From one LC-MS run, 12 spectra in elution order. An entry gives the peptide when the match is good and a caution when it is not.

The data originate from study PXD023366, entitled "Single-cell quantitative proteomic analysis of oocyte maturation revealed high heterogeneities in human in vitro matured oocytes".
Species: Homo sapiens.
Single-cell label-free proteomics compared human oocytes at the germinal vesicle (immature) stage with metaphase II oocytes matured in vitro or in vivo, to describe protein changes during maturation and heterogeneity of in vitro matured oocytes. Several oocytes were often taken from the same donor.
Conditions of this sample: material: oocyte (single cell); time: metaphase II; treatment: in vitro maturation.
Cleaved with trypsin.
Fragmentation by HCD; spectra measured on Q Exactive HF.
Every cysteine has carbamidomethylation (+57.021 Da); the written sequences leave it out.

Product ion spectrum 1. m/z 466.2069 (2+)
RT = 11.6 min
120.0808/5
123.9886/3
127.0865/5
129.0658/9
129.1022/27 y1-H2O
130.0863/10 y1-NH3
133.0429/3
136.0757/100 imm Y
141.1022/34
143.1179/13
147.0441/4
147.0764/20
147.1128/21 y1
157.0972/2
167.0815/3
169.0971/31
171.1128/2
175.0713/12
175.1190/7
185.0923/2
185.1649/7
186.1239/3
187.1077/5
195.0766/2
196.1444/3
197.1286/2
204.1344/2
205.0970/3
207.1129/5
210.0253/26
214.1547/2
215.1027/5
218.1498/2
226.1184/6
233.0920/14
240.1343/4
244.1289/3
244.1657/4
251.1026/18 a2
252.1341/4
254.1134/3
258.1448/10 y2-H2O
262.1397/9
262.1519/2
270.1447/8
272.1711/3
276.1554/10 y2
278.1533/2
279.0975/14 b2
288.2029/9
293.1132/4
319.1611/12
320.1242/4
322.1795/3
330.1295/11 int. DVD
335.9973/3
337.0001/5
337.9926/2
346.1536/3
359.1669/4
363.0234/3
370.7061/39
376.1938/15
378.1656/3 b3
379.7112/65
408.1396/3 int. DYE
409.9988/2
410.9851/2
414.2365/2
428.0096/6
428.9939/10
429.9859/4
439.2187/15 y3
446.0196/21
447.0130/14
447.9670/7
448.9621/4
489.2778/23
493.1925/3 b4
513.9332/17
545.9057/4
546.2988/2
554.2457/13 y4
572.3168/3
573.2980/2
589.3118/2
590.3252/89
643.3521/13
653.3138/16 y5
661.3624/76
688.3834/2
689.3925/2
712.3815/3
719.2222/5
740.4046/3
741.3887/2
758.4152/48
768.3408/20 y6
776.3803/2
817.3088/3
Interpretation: YDVDYEK
Confidence: 0.95
Monoisotopic mass: 930.3971 Da | Protein: Protein disulfide-isomerase A3 (PDIA3, P30101) | Protein's organism: Homo sapiens | Measured neutral mass: 930.399 Da | Order not shown by the fragments: none

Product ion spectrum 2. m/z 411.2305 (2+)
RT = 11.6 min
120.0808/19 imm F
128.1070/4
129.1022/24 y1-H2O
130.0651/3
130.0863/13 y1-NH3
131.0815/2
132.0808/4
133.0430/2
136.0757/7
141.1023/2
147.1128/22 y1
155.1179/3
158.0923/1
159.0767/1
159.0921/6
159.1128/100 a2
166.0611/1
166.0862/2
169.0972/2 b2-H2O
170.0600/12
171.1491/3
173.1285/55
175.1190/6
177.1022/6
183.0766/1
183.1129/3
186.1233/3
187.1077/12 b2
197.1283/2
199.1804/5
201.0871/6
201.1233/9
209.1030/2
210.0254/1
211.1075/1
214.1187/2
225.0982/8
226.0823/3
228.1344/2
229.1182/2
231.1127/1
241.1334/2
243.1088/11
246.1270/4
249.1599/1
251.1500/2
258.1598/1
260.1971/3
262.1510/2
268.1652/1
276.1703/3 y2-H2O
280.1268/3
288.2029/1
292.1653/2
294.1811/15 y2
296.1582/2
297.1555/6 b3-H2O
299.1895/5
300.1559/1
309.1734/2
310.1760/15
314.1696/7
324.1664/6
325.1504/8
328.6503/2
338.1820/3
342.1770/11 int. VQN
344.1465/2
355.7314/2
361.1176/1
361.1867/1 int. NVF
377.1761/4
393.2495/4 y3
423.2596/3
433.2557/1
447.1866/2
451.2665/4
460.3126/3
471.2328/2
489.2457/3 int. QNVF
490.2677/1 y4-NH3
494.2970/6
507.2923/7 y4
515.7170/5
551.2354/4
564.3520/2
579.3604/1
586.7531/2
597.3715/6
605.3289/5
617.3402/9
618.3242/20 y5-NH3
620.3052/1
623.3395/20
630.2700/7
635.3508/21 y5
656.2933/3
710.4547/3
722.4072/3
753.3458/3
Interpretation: SVQNVFK
Confidence: 0.99
Monoisotopic mass: 820.4443 Da | Protein: NACHT, LRR and PYD domains-containing protein 4 (NLRP4, Q96MN2) | Protein's organism: Homo sapiens | Measured neutral mass: 820.446 Da | Order not shown by the fragments: S1-V2

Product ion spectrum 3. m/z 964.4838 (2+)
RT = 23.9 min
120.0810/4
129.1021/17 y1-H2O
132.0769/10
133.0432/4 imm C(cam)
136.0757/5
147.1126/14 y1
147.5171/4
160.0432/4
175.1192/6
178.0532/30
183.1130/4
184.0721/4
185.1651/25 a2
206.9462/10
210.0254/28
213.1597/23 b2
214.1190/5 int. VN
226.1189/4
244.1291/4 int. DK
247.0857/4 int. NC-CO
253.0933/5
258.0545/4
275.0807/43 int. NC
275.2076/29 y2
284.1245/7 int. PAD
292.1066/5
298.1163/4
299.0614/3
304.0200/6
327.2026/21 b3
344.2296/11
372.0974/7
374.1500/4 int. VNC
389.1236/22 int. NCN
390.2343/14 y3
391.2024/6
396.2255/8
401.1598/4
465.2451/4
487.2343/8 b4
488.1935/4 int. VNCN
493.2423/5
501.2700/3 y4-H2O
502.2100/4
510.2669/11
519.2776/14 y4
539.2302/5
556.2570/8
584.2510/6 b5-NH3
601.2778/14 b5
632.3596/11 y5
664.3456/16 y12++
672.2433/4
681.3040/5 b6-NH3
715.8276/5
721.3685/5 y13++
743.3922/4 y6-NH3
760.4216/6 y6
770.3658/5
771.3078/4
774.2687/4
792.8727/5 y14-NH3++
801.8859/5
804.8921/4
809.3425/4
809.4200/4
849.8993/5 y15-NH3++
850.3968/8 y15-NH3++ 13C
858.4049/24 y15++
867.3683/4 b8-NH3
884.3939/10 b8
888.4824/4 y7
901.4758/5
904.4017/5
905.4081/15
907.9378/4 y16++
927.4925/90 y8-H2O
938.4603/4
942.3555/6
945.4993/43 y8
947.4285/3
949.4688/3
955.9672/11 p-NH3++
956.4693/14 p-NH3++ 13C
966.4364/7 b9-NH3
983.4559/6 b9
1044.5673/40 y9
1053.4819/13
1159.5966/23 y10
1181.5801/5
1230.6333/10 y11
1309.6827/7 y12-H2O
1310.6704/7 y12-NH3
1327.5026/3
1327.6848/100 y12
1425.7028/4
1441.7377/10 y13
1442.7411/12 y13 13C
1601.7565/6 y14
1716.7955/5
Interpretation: LVNCNPADVGQQLEDKK
Confidence: 0.99
Monoisotopic mass: 1926.9469 Da | Protein: Inactive protein-arginine deiminase type-6 (PADI6, Q6TGC4) | Protein's organism: Homo sapiens | Measured neutral mass: 1926.953 Da | Order not shown by the fragments: none

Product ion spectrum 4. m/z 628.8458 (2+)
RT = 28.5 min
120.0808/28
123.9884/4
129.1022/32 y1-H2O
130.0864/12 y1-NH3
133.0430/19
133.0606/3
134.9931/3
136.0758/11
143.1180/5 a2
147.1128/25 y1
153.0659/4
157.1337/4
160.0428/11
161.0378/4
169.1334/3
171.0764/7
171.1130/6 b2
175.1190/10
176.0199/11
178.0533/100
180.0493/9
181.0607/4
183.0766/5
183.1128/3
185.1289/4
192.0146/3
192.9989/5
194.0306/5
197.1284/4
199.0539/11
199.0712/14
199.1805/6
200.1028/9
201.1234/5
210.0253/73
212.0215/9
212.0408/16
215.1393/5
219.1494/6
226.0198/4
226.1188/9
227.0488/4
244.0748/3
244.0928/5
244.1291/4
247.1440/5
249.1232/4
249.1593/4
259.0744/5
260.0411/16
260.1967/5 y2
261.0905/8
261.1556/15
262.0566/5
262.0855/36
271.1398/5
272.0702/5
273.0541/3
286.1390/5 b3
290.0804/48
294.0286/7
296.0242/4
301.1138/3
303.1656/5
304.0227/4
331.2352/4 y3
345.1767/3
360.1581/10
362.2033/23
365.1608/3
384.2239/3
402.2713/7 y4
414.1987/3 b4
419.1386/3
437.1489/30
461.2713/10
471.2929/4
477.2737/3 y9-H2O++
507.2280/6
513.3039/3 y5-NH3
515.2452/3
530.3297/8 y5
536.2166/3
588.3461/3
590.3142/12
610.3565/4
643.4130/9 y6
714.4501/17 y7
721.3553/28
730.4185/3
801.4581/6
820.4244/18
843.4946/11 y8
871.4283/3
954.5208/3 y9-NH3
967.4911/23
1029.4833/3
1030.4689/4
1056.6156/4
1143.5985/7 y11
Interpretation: LGDQEAIQAAIK
Confidence: 0.90
Monoisotopic mass: 1255.6772 Da | Protein: Bisphosphoglycerate mutase (BPGM, P07738) | Protein's organism: Homo sapiens | Measured neutral mass: 1255.677 Da | Order not shown by the fragments: none

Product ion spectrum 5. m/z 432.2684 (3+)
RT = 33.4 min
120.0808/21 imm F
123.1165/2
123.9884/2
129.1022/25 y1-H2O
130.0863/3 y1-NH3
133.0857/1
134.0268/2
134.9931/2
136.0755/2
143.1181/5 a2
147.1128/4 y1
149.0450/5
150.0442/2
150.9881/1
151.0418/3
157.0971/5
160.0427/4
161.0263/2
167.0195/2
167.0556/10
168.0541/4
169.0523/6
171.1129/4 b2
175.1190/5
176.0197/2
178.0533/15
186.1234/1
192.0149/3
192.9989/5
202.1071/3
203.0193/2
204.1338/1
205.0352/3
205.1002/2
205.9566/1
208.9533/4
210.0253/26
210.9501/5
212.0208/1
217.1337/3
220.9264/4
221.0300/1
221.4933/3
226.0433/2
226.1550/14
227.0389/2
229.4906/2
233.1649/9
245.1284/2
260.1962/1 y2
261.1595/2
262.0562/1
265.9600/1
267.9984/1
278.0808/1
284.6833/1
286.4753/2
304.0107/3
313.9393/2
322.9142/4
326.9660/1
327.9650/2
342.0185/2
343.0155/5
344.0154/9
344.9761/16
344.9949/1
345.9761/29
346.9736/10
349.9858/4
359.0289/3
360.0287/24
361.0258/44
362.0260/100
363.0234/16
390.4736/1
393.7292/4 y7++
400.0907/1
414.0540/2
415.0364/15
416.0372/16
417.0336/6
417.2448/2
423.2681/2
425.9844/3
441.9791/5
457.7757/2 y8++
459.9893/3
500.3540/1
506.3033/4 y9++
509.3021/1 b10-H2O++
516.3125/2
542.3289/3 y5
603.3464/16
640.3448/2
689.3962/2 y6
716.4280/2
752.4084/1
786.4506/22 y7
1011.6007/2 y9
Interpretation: LGIPKPFGPQIK
Confidence: 0.90
Monoisotopic mass: 1293.7809 Da | Protein: Inactive protein-arginine deiminase type-6 (PADI6, Q6TGC4) | Protein's organism: Homo sapiens | Measured neutral mass: 1293.783 Da | Order not shown by the fragments: L1-G2, G8-Q10

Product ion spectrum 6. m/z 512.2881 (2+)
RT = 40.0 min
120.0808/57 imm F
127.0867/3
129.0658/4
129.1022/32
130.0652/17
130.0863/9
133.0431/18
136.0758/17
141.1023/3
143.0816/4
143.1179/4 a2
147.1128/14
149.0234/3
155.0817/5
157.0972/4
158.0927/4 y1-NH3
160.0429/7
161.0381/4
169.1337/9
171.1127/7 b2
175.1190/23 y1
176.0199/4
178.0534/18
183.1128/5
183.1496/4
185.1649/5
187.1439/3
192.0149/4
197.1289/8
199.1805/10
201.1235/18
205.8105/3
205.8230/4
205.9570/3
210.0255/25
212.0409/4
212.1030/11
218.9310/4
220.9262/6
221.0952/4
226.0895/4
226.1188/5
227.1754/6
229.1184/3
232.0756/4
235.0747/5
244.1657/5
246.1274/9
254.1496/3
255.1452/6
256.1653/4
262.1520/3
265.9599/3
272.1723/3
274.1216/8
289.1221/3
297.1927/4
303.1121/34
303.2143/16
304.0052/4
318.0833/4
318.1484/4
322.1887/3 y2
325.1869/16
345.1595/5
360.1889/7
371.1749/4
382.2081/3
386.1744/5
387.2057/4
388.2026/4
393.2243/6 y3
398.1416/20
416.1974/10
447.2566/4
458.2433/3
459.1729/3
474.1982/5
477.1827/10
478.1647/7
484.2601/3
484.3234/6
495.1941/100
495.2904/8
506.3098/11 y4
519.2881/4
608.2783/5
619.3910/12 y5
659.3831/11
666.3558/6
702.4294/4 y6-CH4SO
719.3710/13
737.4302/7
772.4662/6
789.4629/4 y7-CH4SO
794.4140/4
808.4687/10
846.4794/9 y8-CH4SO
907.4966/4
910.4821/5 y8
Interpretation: LGSM[Oxidation]ILAFR
Confidence: 0.90
Monoisotopic mass: 1022.5583 Da | Protein: Ganglioside-induced differentiation-associated protein 1 (GDAP1, Q8TB36) | Protein's organism: Homo sapiens | Measured neutral mass: 1022.562 Da | Order not shown by the fragments: S3-M4

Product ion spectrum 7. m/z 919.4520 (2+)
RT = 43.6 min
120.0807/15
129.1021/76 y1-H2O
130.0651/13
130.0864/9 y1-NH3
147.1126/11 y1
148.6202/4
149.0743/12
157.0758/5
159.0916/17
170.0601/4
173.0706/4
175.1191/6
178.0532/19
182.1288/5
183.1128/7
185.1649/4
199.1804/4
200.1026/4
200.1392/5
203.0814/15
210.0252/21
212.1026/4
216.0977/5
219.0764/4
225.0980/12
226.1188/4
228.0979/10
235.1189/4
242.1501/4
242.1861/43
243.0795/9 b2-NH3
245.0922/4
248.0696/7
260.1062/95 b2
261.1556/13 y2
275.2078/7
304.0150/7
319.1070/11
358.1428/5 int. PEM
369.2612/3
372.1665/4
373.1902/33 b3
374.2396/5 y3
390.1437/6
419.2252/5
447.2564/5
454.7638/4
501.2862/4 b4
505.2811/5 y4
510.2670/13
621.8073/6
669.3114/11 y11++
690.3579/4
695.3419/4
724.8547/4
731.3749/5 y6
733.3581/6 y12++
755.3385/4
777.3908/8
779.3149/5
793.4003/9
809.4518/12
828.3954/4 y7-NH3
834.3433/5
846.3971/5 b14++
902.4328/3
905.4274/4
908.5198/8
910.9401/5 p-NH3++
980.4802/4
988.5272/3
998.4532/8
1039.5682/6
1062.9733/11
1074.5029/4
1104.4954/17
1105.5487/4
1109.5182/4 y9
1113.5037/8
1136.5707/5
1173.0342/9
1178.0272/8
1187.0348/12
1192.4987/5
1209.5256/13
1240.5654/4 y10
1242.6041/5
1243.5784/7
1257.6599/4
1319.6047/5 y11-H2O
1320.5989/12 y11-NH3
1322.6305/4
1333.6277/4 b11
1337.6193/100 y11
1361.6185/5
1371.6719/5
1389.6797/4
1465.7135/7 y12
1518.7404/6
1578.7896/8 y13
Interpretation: MQLKPMEINPEMLNK, carrying a sodium ion in place of a proton (+21.982 Da) at an undetermined site
Confidence: 0.90
Protein: Ubiquitin carboxyl-terminal hydrolase isozyme L1 (UCHL1, P09936) | Protein's organism: Homo sapiens | Measured neutral mass: 1836.889 Da

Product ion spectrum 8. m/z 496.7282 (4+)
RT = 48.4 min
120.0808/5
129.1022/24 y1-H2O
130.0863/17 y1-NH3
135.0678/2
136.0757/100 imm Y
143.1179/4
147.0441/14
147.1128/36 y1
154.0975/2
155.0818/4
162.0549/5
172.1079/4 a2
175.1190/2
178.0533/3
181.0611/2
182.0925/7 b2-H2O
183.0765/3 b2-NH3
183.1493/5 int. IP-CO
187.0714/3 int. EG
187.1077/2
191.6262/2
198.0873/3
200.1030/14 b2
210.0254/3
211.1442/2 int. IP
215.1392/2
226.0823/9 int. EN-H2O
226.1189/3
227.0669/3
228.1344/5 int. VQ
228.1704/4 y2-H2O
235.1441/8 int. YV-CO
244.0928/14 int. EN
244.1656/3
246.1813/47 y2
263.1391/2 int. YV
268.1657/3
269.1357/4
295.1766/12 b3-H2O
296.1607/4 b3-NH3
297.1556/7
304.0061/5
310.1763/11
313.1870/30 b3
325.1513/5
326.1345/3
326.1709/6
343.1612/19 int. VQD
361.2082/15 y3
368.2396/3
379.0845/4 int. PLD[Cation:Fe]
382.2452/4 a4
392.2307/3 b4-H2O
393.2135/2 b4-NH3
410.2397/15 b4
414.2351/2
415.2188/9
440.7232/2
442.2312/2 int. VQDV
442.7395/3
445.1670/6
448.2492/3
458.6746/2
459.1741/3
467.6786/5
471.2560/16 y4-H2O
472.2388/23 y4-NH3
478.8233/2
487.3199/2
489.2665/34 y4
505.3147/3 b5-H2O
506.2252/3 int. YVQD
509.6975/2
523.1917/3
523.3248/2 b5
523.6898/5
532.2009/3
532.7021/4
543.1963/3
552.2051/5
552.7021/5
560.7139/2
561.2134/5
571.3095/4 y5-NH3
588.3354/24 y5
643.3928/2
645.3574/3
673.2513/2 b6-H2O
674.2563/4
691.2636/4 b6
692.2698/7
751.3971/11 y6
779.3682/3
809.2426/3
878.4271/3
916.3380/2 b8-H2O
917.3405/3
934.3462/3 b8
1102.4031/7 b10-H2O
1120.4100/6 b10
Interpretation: QAIPLDENEGIYVQDVK plus an iron(III) ion in place of three protons (+52.911 Da), site not determined
Confidence: 0.90
Protein: Major vault protein (MVP, Q14764) | Protein's organism: Homo sapiens | Measured neutral mass: 1982.884 Da

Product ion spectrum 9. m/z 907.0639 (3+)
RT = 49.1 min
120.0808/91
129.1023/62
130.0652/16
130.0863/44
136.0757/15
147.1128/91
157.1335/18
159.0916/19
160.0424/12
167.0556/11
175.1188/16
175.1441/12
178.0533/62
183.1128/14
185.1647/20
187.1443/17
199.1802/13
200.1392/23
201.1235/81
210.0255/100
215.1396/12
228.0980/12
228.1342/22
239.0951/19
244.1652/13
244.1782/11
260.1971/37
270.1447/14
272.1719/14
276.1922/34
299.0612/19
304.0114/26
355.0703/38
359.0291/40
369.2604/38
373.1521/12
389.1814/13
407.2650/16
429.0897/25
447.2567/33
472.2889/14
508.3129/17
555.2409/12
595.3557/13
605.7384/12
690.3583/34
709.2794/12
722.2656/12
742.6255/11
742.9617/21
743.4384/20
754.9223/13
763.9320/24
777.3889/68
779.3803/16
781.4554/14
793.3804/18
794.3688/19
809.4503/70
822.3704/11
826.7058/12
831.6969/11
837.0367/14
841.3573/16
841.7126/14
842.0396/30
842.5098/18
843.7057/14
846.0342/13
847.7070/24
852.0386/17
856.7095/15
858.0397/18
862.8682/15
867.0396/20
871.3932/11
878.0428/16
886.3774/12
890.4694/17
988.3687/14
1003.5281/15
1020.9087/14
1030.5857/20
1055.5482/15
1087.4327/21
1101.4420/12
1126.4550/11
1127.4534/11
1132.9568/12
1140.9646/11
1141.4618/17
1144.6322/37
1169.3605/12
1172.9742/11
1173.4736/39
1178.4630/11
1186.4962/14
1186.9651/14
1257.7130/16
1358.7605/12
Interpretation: unidentified
Measured neutral mass: 2718.170 Da

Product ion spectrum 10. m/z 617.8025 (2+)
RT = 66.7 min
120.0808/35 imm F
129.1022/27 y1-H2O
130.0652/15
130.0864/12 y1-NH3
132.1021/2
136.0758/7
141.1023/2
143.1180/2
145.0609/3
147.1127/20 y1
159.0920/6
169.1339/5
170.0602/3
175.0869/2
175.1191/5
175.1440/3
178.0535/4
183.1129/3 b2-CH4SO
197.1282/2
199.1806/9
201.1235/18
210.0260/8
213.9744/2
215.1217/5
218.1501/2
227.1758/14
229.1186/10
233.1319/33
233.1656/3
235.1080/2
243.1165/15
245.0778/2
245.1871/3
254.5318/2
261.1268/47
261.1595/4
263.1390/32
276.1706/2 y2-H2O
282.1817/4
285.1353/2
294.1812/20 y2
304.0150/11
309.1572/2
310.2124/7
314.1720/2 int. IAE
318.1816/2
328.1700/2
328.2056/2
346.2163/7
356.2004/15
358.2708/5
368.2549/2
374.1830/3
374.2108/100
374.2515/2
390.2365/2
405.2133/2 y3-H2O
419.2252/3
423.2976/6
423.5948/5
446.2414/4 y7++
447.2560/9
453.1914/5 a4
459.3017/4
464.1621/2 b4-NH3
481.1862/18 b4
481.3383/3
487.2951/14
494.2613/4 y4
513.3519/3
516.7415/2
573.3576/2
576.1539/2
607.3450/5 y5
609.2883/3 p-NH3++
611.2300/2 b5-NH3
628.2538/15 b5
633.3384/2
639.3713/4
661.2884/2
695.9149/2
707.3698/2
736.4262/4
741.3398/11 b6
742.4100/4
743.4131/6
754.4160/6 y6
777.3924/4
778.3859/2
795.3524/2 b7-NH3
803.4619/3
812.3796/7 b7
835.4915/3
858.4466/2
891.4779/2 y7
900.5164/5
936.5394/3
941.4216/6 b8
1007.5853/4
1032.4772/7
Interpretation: M[Oxidation]VN[Ammonia-loss]HFIAEFK
Confidence: 0.75
Measured neutral mass: 1233.590 Da

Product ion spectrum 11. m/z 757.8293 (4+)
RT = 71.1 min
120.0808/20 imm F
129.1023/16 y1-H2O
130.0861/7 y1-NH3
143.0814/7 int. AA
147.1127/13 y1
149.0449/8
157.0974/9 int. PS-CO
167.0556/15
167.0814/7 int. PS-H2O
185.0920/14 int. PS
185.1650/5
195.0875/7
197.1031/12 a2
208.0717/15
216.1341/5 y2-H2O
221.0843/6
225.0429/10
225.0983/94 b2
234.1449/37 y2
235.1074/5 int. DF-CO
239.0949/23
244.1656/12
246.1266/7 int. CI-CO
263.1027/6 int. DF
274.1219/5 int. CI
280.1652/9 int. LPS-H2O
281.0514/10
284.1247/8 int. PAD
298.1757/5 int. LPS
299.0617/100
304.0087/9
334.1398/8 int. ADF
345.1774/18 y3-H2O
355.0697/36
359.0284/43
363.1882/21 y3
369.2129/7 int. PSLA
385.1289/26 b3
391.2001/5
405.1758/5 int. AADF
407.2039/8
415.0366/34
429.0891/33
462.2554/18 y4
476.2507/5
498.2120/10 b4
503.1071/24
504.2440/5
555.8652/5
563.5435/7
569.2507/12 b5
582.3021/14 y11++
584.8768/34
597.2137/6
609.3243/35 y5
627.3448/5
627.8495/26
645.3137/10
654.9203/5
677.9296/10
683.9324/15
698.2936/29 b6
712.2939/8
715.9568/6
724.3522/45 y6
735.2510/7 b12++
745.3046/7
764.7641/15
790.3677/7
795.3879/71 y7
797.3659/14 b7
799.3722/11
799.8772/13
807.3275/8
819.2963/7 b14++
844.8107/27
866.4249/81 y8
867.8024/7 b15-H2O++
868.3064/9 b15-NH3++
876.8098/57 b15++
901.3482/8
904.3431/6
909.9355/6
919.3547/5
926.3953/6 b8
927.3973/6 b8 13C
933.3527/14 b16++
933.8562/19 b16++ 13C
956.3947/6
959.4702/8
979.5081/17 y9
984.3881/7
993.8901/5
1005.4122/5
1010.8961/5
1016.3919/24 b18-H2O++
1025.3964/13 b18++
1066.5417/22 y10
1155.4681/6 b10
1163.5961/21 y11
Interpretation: SHCIAEVENDEM[Oxidation]PADLPSLAADFVESK and a calcium ion in place of two protons (+37.947 Da), position not fixed by the fragments
Confidence: 0.90
Protein: Albumin (ALB, P02768) | Protein's organism: Homo sapiens | Measured neutral mass: 3027.288 Da

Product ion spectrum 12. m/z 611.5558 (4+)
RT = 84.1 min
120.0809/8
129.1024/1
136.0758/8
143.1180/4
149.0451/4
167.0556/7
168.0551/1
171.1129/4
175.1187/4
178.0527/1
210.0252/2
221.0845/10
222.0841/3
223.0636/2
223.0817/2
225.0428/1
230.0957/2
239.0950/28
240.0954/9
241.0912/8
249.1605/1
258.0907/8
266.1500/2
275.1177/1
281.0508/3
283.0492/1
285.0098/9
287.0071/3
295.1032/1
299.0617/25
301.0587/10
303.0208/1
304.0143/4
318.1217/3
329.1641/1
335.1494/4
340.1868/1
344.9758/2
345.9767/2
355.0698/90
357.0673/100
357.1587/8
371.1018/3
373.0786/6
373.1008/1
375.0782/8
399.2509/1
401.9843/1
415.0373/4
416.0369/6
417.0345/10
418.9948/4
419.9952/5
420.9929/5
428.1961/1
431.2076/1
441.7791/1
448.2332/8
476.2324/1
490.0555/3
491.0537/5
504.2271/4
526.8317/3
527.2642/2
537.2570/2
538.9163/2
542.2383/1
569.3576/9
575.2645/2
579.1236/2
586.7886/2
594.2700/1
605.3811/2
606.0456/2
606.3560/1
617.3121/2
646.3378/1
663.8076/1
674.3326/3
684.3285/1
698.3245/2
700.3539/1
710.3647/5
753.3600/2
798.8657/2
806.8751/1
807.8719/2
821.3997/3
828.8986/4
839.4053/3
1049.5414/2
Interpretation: no confident match
Measured neutral mass: 2442.194 Da